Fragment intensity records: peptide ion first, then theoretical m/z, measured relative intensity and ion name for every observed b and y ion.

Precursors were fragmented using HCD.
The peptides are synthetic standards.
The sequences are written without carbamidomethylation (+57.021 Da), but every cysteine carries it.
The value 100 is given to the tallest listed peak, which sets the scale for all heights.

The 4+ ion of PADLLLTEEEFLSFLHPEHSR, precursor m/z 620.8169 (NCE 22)
284.124 5 = b3
381.686 6 = y6 2+
397.208 9 = b4
408.216 3 = y10 3+
438.228 8 = y7 2+
457.239 11 = y11 3+
500.253 4 = y12 3+
510.292 34 = b5
511.762 20 = y8 2+
543.267 6 = y13 3+
555.278 88 = y9 2+
586.281 7 = y14 3+
611.820 100 = y10 2+
619.964 23 = y15 3+
623.376 54 = b6
625.305 6 = y5
657.658 5 = y16 3+
685.354 100 = y11 2+
724.424 14 = b7
749.875 52 = y12 2+
814.397 53 = y13 2+
853.467 12 = b8
878.918 23 = y14 2+
929.442 12 = y15 2+
982.509 11 = b9
1111.552 20 = b10
1258.620 9 = b11

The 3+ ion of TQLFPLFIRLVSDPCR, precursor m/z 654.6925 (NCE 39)
175.119 17 = y1
230.114 44 = b2
343.198 9 = b3
367.169 2 = y6 2+
432.202 100 = y3
631.837 3 = y10 2+
634.261 2 = y5
688.379 2 = y11 2+
736.906 15 = y12 2+
810.440 10 = y13 2+
846.414 3 = y7
866.982 14 = y14 2+

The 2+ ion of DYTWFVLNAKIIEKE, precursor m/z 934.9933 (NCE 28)
148.060 24 = y1
276.155 58 = y2
279.098 29 = b2
380.145 61 = b3
405.198 44 = y3
518.282 42 = y4
745.424 54 = y12 2+
795.948 38 = y13 2+
877.480 28 = y14 2+
944.541 43 = y8
1057.625 85 = y9
1156.694 100 = y10
1303.762 92 = y11
1351.704 40 = b11

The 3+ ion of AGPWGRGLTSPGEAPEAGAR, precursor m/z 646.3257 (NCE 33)
129.066 2 = b2
175.119 5 = y1
226.119 3 = b3
300.659 30 = y6 2+
303.178 4 = y3
336.177 3 = y7 2+
374.215 21 = y4
398.217 2 = b8 2+
448.741 1 = b9 2+
477.736 29 = y10 2+
492.257 2 = b10 2+
503.257 11 = y5
521.252 2 = y11 2+
569.294 2 = b12 2+
600.310 100 = y6
625.320 4 = b6
633.815 3 = b13 2+
669.333 1 = b14 2+
671.347 34 = y7
682.342 2 = b7
763.390 11 = y16 2+
782.381 2 = b16 2+
795.426 7 = b8
800.390 12 = y8
856.429 10 = y17 2+
857.411 33 = y9
896.474 10 = b9
904.956 5 = y18 2+
933.466 1 = y19 2+
954.464 27 = y10
983.506 29 = b10
1041.496 5 = y11
1137.580 4 = b12
1142.544 1 = y12
1266.623 7 = b13
1337.660 4 = b14

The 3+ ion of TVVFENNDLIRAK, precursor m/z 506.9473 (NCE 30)
147.113 10 = y1
201.123 43 = b2
218.150 2 = y2
300.192 3 = b3
374.251 6 = y3
472.270 7 = y8 2+
487.335 3 = y4
536.791 16 = y9 2+
576.303 3 = b5
600.419 6 = y5
610.325 47 = y10 2+
651.346 8 = b11 2+
659.859 100 = y11 2+
709.394 4 = y12 2+
715.446 3 = y6
829.489 4 = y7
943.532 6 = y8
1072.575 6 = y9

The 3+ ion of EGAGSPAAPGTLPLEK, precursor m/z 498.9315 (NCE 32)
147.113 15 = y1
187.071 2 = b2
243.650 9 = y4 2+
258.108 2 = b3
276.155 13 = y2
389.239 4 = y3
427.753 100 = y8 2+
486.292 90 = y4
498.790 14 = y10 2+
570.252 21 = b7
599.376 12 = y5
641.289 3 = b8
700.424 12 = y6
757.445 43 = y7
854.498 50 = y8

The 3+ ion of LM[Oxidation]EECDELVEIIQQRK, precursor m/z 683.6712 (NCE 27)
147.113 2 = y1
216.140 1 = y3 2+
261.127 39 = b2
280.169 1 = y4 2+
303.214 2 = y2
336.711 3 = y5 2+
390.169 9 = b3
393.253 5 = y6 2+
431.272 5 = y3
457.775 6 = y7 2+
507.309 6 = y8 2+
519.212 5 = b4
559.331 14 = y4
563.851 3 = y9 2+
628.372 6 = y10 2+
672.415 16 = y5
679.243 1 = b5
685.886 9 = y11 2+
765.901 25 = y12 2+
785.499 9 = y6
794.270 1 = b6
830.422 26 = y13 2+
894.943 100 = y14 2+
914.542 14 = y7
923.312 5 = b7
951.950 1 = b15 2+
968.461 12 = y15 2+
1013.610 6 = y8
1036.396 3 = b8
1126.694 2 = y9
1135.465 1 = b9
1255.737 1 = y10
1264.507 2 = b10
1370.764 1 = y11
1377.591 1 = b11
1530.794 1 = y12

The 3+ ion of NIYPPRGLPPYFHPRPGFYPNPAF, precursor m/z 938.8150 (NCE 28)
166.086 3 = y1
228.134 17 = b2
237.123 8 = y2
334.176 51 = y3
391.198 6 = b3
448.219 2 = y4
504.785 4 = b9 2+
545.272 7 = y5
553.311 4 = b10 2+
631.819 1 = y11 2+
634.843 2 = b11 2+
700.349 3 = y12 2+
708.377 3 = b12 2+
776.907 7 = b13 2+
855.415 2 = y14 2+
903.484 6 = b15 2+
911.510 8 = b8
980.521 2 = b17 2+
1037.520 2 = y18 2+
1054.055 9 = b18 2+
1115.571 1 = y19 2+
1135.587 43 = b19 2+
1184.113 2 = b20 2+
1212.624 10 = y21 2+
1241.134 100 = b21 2+
1262.632 20 = y11
1268.679 6 = b11
1294.155 7 = y22 2+
1325.179 2 = b23 2+
1399.691 4 = y12
1415.747 12 = b12
1552.806 2 = b13
1806.875 1 = y15

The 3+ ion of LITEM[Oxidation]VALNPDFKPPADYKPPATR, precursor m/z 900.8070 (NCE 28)
175.119 33 = y1
227.175 49 = b2
328.223 11 = b3
541.309 57 = y5
604.301 17 = b5
606.822 99 = y11 2+
670.870 11 = y12 2+
703.370 14 = b6
744.404 17 = y13 2+
744.892 35 = b13 2+
774.407 24 = b7
801.917 11 = y14 2+
832.468 28 = y7
850.444 84 = y15 2+
877.463 25 = b16 2+
887.491 13 = b8
907.465 44 = y16 2+
964.007 28 = y17 2+
999.526 100 = y18 2+
1001.534 20 = b9
1049.060 31 = y19 2+
1115.584 22 = y10
1122.578 14 = y20 2+
1212.637 86 = y11
1237.623 17 = y22 2+

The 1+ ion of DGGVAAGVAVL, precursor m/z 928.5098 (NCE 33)
132.102 1 = y1
173.056 2 = b2
230.077 29 = b3
231.170 10 = y2
302.207 4 = y3
329.146 49 = b4
400.183 97 = b5
471.220 61 = b6
528.241 100 = b7
600.372 2 = y7
627.310 78 = b8
698.347 70 = b9
797.415 9 = b10

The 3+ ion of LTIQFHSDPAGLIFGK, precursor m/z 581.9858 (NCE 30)
147.113 26 = y1
204.134 16 = y2
215.139 59 = b2
351.203 43 = y3
571.304 24 = y11 2+
634.392 23 = y6
644.838 36 = y12 2+
708.867 25 = y13 2+
765.409 100 = y14 2+
802.482 33 = y8
815.933 81 = y15 2+
942.468 11 = b8
1004.541 22 = y10

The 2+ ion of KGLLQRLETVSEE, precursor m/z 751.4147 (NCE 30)
148.060 100 = y1
186.124 9 = b2
277.103 75 = y2
299.208 15 = b3
348.729 1 = b6 2+
364.135 43 = y3
405.271 2 = b7 2+
412.292 14 = b4
463.203 7 = y4
469.793 15 = b8 2+
520.317 54 = b9 2+
540.350 4 = b5
564.251 7 = y5
569.851 87 = b10 2+
613.367 53 = b11 2+
677.888 69 = b12 2+
696.452 7 = b6
809.536 6 = b7
938.578 22 = b8
962.479 6 = y8
1039.626 10 = b9
1090.537 12 = y9
1138.694 24 = b10
1203.622 8 = y10
1225.726 10 = b11
1373.727 1 = y12

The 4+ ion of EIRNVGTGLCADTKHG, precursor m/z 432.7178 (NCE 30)
171.100 8 = y3 2+
213.098 100 = y2
221.624 84 = y4 2+
279.138 9 = y5 2+
314.656 8 = y6 2+
341.193 22 = y3
394.671 79 = y7 2+
399.235 32 = b3
442.241 36 = y4
451.213 19 = y8 2+
479.724 50 = y9 2+
513.278 59 = b4
530.248 42 = y10 2+
557.268 47 = y5
558.759 32 = y11 2+
612.346 11 = b5
628.305 71 = y6
669.368 15 = b6
694.335 73 = b13 2+
788.336 81 = y7
958.441 11 = y9

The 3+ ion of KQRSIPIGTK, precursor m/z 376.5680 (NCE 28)
147.113 66 = y1
248.160 24 = y2
250.651 11 = b4 2+
258.163 65 = y5 2+
305.182 68 = y3
307.193 30 = b5 2+
355.719 21 = b6 2+
418.266 34 = y4
440.772 10 = b8 2+
491.296 13 = b9 2+
500.294 92 = b4
500.301 92 = y9 2+
515.319 100 = y5
613.378 28 = b5